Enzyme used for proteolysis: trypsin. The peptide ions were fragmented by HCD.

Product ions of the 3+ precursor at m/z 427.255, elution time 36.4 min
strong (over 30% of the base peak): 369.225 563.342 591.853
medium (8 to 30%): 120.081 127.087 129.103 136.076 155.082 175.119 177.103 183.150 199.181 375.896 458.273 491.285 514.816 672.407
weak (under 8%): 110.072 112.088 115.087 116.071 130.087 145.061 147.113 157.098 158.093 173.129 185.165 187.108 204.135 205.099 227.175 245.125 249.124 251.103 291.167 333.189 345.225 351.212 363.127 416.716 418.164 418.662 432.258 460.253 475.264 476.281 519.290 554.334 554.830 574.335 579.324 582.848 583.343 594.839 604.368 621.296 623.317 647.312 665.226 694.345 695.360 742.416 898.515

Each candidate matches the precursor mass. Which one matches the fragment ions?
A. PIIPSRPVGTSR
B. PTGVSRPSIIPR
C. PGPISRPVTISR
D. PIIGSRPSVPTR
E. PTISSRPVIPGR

C. In terms of matched b and y ions, the counts are 3 for A, 2 for B, 8 for C, 2 for D and 3 for E.

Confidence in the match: 99%
Fragment assignments: y11++ = 591.853, y10++ = 563.342, y8++ = 458.273, y1 = 175.119, b2 = 155.082, y9++ = 514.816, a2 = 127.087, y10+++ = 375.896, y6 = 672.407, y11-NH3++ = 583.343, immonium R-NH3 = 112.088, y8-NH3 = 898.515, y4 = 476.281, y11-H2O++ = 582.848, y2-NH3 = 245.125, y10-NH3++ = 554.830, y1-NH3 = 158.093, y10-H2O++ = 554.334